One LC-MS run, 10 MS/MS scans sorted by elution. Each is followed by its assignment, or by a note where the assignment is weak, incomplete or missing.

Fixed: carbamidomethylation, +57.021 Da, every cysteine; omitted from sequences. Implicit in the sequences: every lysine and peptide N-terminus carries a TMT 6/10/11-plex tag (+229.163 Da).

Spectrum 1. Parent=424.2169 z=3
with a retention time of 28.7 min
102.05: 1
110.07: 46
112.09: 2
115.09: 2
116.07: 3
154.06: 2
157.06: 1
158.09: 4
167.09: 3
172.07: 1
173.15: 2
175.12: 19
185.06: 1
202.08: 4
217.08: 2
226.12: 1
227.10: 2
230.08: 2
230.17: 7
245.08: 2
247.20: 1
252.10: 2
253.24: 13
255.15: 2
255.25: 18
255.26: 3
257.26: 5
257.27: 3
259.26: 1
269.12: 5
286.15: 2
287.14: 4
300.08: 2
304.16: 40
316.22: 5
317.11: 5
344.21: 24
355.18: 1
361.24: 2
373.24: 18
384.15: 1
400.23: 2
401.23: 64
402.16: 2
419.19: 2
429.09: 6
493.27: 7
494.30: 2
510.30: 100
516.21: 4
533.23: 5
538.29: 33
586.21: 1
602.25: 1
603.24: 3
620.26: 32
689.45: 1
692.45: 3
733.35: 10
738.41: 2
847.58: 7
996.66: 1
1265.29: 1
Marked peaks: immonium E at 102.05; immonium H at 110.07; immonium R-NH3 at 112.09; y(1)-NH3+ at 158.09; y(1)+ at 175.12; internal SN at 202.08; internal DE-CO at 217.08; internal ND at 230.08; tag ion at 230.17; internal DE at 245.08; y(2)-H2O+ at 286.15; y(2)-NH3+ at 287.14; y(2)+ at 304.16; a(1)+ at 316.22; internal SND at 317.11; b(1)+ at 344.21; a(2)+ at 373.24; b(2)+ at 401.23; y(3)-NH3+ at 402.16; y(3)+ at 419.19; a(3)+ at 510.30; y(4)-NH3+ at 516.21; y(4)+ at 533.23; b(3)+ at 538.29; y(5)-H2O+ at 602.25; y(5)-NH3+ at 603.24; y(5)+ at 620.26; y(6)+ at 733.35; b(5)+ at 738.41
Assignment: NGHISNDER (prob. 0.99)
Matched intensity: 80% | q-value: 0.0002

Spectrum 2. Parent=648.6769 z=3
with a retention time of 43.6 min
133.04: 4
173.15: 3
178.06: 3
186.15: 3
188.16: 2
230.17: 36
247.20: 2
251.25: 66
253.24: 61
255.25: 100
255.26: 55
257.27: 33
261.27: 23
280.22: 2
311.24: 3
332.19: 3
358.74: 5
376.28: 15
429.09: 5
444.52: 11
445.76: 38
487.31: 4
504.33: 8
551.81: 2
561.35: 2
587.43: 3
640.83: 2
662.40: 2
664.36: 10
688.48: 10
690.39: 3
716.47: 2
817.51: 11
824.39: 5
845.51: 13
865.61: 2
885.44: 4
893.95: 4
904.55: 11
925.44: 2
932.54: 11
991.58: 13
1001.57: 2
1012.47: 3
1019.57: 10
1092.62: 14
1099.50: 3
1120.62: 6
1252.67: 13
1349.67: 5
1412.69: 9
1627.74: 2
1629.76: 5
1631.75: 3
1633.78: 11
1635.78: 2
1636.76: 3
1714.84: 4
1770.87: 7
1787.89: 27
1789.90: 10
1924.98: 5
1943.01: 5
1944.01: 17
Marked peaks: immonium C(cam) at 133.04; tag ion at 230.17; b(2)++ at 358.74; y(1)+ at 376.28; y(2)-NH3+ at 487.31; y(2)+ at 504.33; b(6)-H2O++ at 551.81; b(1)+ at 587.43; b(7)++ at 640.83; y(3)+ at 664.36; a(2)+ at 688.48; b(2)+ at 716.47; a(3)+ at 817.51; y(4)+ at 824.39; b(3)+ at 845.51; a(4)+ at 904.55; y(5)+ at 925.44; b(4)+ at 932.54; a(5)+ at 991.58; b(5)-H2O+ at 1001.57; y(6)+ at 1012.47; b(5)+ at 1019.57; a(6)+ at 1092.62; y(7)+ at 1099.50; b(6)+ at 1120.62; precursor+ at 1944.01
Assignment: KEESSTCCQK (prob. 0.99)
Matched intensity: 29% | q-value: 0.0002

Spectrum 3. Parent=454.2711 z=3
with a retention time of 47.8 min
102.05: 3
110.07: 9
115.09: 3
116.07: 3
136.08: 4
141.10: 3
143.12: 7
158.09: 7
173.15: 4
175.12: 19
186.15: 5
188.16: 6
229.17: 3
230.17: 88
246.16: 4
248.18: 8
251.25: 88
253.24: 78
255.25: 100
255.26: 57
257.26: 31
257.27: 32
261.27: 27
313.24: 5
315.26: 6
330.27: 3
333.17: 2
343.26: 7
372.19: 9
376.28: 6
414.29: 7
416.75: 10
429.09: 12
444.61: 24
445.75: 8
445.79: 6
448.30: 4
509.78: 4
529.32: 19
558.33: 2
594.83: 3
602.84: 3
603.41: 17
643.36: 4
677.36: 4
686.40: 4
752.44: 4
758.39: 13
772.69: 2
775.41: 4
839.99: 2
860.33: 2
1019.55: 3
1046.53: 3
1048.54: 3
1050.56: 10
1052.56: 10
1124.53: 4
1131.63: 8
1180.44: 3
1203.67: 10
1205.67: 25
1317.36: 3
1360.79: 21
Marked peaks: y(1)-NH3+ at 158.09; y(1)+ at 175.12; tag ion at 230.17; y(2)+ at 246.16; a(1)+ at 315.26; b(1)+ at 343.26; b(2)+ at 414.29; y(5)++ at 416.75; y(7)++ at 509.78; b(3)+ at 529.32; b(6)++ at 558.33; y(3)+ at 603.41; b(4)+ at 643.36; b(5)+ at 758.39; precursor+ at 1360.79
Assignment: LADNDKAR (prob. 0.90)
Matched intensity: 26% | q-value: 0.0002

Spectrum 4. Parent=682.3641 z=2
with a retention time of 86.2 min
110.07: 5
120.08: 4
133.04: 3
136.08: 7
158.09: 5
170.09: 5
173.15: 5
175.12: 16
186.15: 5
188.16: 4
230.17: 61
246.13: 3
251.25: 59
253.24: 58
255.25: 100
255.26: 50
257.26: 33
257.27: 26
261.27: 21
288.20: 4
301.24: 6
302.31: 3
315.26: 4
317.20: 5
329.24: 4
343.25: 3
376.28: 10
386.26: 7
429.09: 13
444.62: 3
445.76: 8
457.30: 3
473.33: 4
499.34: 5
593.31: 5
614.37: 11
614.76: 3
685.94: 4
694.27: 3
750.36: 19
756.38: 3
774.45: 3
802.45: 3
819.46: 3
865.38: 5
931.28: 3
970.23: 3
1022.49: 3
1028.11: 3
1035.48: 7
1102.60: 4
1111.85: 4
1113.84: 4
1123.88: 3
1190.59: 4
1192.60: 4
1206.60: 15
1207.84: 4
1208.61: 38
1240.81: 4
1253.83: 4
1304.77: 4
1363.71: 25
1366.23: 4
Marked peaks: immonium C(cam) at 133.04; y(1)-NH3+ at 158.09; y(1)+ at 175.12; tag ion at 230.17; y(2)+ at 288.20; a(1)+ at 301.24; b(1)+ at 329.24; b(2)+ at 386.26; b(3)+ at 499.34; b(4)+ at 614.37; y(6)+ at 750.36; a(6)+ at 774.45; b(6)+ at 802.45; y(7)+ at 865.38; y(9)+ at 1035.48
Assignment: VGLDSTNCLR (prob. 0.90)
Matched intensity: 21% | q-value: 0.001

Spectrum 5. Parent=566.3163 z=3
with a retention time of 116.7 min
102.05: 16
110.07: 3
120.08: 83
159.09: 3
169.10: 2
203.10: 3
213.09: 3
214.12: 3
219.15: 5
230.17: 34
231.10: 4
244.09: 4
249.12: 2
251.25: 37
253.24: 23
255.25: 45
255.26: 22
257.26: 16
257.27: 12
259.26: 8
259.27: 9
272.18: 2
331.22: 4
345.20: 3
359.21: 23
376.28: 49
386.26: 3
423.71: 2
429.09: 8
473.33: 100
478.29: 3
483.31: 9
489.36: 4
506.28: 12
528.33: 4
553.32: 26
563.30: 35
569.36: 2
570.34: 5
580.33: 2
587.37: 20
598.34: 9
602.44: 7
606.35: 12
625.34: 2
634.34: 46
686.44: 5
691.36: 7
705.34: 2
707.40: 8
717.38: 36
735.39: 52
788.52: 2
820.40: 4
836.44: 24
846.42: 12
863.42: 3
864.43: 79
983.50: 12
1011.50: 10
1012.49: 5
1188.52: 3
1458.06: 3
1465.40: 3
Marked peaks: immonium E at 102.05; immonium F at 120.08; internal TE-CO at 203.10; internal TE-H2O at 213.09; internal VN at 214.12; tag ion at 230.17; internal TE at 231.10; a(1)+ at 331.22; b(1)+ at 359.21; y(1)+ at 376.28; y(2)+ at 473.33; a(2)+ at 478.29; b(2)+ at 506.28; b(3)+ at 563.30; y(3)-H2O+ at 569.36; y(3)-NH3+ at 570.34; y(3)+ at 587.37; a(4)+ at 606.35; b(4)+ at 634.34; y(4)+ at 686.44; a(5)+ at 707.40; b(5)-H2O+ at 717.38; b(5)+ at 735.39; a(6)+ at 836.44; b(6)-H2O+ at 846.42; b(6)+ at 864.43; a(7)+ at 983.50; b(7)+ at 1011.50
Assignment: EFGATEFVNPK (prob. 0.99)
Matched intensity: 69% | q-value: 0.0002

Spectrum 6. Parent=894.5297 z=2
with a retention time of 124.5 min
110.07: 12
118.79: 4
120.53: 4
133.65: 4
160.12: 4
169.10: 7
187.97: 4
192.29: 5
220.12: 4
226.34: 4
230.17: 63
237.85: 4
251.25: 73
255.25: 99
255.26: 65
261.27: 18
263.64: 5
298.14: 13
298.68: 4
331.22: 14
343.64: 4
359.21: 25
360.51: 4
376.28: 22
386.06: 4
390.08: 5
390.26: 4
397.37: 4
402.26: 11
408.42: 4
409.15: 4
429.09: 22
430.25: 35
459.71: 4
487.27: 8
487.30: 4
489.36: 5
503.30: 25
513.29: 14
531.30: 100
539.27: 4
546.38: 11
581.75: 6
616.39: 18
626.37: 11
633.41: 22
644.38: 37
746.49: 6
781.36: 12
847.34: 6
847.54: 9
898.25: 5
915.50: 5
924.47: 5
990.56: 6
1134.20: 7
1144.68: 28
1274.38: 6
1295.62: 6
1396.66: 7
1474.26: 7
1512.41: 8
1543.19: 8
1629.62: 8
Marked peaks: internal PA at 169.10; tag ion at 230.17; internal PAE at 298.14; a(1)+ at 331.22; b(1)+ at 359.21; y(1)+ at 376.28; a(2)+ at 402.26; b(2)+ at 430.25; y(2)+ at 489.36; a(3)+ at 503.30; b(3)-H2O+ at 513.29; b(3)+ at 531.30; y(3)+ at 546.38; y(4)-NH3+ at 616.39; b(4)-H2O+ at 626.37; y(4)+ at 633.41; b(4)+ at 644.38; y(5)+ at 746.49; y(6)+ at 847.54; y(9)+ at 1144.68
Assignment: EATIPAETLSGLK (prob. 0.99)
Matched intensity: 49% | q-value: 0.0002

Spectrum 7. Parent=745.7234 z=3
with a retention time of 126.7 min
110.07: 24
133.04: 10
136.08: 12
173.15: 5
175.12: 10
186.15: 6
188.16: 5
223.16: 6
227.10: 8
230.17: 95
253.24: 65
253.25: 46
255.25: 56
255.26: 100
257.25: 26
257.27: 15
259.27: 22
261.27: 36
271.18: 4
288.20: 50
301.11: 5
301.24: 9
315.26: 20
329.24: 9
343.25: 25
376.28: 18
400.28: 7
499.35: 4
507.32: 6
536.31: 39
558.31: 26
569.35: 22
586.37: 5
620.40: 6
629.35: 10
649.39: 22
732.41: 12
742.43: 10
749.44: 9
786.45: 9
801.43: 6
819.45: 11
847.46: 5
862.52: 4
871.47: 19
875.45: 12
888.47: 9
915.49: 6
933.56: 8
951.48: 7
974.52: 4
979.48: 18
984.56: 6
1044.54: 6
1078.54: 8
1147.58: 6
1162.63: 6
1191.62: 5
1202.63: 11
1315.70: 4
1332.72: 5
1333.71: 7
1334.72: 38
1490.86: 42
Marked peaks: immonium H at 110.07; immonium C(cam) at 133.04; immonium Y at 136.08; tag ion at 230.17; a(1)+ at 315.26; b(1)+ at 343.25; y(1)+ at 376.28; y(2)+ at 536.31; b(3)+ at 569.35; y(3)+ at 649.39; b(4)+ at 732.41; y(4)+ at 786.45; b(5)-H2O+ at 801.43; b(5)+ at 819.45; y(5)+ at 915.49; a(6)+ at 951.48; b(6)+ at 979.48; y(6)+ at 1044.54; b(7)+ at 1078.54; b(8)+ at 1191.62
Assignment: LPEYSCVLEEHICK (prob. 0.99)
Matched intensity: 33% | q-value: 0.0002

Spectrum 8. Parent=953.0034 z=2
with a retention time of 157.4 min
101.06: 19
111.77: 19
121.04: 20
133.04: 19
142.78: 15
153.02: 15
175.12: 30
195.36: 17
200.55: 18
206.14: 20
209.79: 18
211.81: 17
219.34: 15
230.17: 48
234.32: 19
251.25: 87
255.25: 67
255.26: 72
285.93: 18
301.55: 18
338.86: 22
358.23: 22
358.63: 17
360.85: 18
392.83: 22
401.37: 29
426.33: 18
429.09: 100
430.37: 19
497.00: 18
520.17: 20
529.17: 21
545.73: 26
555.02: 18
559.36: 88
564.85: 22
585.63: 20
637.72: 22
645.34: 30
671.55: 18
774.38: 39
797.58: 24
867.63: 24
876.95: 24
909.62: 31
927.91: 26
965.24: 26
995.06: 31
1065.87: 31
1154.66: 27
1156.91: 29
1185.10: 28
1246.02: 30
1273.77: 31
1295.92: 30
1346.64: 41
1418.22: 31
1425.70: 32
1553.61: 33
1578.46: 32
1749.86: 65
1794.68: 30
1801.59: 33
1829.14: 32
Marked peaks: immonium C(cam) at 133.04; y(1)+ at 175.12; tag ion at 230.17; b(2)+ at 358.23; y(5)+ at 559.36; b(5)+ at 645.34; b(6)+ at 774.38; b(11)+ at 1346.64
Assignment: GAGTEEACLIDILASR (prob. 0.90)
Matched intensity: 17% | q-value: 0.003

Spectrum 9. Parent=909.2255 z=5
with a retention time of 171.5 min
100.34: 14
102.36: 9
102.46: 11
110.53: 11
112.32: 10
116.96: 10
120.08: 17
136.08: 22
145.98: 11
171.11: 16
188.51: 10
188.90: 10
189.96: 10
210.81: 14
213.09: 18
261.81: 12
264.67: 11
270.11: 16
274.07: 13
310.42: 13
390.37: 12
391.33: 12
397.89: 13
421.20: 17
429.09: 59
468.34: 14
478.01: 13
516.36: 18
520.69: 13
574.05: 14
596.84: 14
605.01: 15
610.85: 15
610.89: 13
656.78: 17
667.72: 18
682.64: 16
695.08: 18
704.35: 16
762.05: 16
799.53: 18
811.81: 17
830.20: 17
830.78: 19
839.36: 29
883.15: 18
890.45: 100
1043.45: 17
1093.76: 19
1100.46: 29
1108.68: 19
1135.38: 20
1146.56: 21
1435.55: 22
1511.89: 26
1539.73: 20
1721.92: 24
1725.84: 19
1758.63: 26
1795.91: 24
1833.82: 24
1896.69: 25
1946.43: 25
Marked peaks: immonium F at 120.08; immonium Y at 136.08; b(5)+ at 839.36; y(8)+ at 890.45; b(7)+ at 1043.45; b(8)+ at 1100.46; y(10)+ at 1146.56
Assignment: TTSCCFGGPDYSELYVTSASLGLDQSELQQQPQAGNTFR (prob. 0.60)

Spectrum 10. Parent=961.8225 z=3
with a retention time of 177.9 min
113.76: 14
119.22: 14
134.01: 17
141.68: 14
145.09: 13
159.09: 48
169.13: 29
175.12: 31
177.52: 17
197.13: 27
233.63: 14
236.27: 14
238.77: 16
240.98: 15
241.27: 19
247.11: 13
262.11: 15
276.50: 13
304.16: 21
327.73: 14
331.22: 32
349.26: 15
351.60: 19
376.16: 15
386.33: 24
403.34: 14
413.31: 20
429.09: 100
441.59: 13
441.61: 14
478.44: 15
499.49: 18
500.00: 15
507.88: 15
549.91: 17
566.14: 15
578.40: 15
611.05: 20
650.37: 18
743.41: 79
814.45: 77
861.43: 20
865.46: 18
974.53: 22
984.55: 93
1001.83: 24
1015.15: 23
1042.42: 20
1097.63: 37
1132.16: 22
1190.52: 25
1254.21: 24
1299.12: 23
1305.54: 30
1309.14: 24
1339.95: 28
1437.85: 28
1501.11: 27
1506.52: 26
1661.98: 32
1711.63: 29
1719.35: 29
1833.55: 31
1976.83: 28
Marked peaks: immonium W at 159.09; y(1)+ at 175.12; y(2)+ at 304.16; b(1)+ at 331.22; b(5)+ at 743.41; b(6)+ at 814.45; b(8)+ at 984.55; b(9)+ at 1097.63; y(11)+ at 1190.52; y(12)+ at 1305.54
Assignment: TPISDALGLPVWVDNDGNCAALAER (prob. 0.90)
Matched intensity: 29% | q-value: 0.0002

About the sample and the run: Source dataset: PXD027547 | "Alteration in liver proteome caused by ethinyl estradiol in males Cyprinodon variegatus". Organism of origin: Cyprinodon variegatus. The study asks how the synthetic estrogen ethinyl estradiol changes the liver proteome of adult male sheepshead minnow. Fish were exposed to 100 ng/L ethinyl estradiol or a DMSO solvent control for 7 days. Five pools per treatment, each of three fish, were labelled in one TMT10-plex set and split into 8 fractions. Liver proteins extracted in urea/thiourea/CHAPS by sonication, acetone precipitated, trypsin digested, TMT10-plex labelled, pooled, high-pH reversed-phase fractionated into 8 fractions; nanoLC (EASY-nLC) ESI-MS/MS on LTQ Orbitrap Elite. Sample details: run type: fraction series; material: liver; sex: male; TMT mix: 5 ethinyl estradiol 100 ng/L pools and 5 solvent control (DMSO) pools; time: 7 days exposure. The protease used was trypsin. Acquisition instrument: LTQ Orbitrap Elite.